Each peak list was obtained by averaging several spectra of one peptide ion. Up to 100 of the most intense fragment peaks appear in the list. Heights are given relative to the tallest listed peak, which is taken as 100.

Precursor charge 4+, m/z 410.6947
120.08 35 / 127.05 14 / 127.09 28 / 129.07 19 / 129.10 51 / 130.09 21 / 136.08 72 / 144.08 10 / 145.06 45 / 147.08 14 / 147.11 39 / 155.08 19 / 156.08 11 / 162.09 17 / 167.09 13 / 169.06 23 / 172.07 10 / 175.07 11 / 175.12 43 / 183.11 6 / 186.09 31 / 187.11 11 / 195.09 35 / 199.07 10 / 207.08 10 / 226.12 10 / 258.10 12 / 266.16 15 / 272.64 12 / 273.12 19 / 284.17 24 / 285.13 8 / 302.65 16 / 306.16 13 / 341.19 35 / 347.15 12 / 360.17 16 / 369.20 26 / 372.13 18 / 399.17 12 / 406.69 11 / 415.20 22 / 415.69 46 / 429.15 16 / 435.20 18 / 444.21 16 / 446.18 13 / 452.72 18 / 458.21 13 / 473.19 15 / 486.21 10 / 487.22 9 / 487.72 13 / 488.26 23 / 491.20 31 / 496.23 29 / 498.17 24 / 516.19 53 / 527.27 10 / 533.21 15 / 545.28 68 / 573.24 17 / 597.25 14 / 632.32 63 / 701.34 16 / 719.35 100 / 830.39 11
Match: NGPHGSVSGQSSGFGHK
Certainty: 99%
Lower-ranked matches: -
Modifications: none
Molecular formula: C68H102N24O24
Backbone bonds with an ion: 10 of 16
Order not shown by the fragments: N1-G2, P3-V7, G9-Q10
Ions assigned:
147.11,y1 +K
284.17,y2 +H
341.19,y3 +G
488.26,y4 +F
545.28,y5 +G
632.32,y6 +S
719.35,y7 +S
360.17,y7^2+
452.72,y9^2+ +GQ
496.23,y10^2+ +S
172.07,b2 +NG
129.10,y1-18
130.09,y1-17
266.16,y2-18
701.34,y7-18
415.20,y8-18^2+
415.69,y8-17^2+
444.21,y9-17^2+
487.22,y10-18^2+
487.72,y10-17^2+
446.18,b5-17
533.21,b6-17
144.08,a2
127.05,int(GS-18)
127.09,int(GP-28)
145.06,int(GS)
147.08,int(SS-28)
155.08,int(GP)
167.09,int(HG-28)
175.07,int(SS)
186.09,int(GQ)
187.11,int(SV)
195.09,int(HG)
273.12,int(SGQ)
399.17,int(GFGH)
120.08,immonium F

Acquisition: The sample analysed here came from Homo sapiens. These are HCD spectra.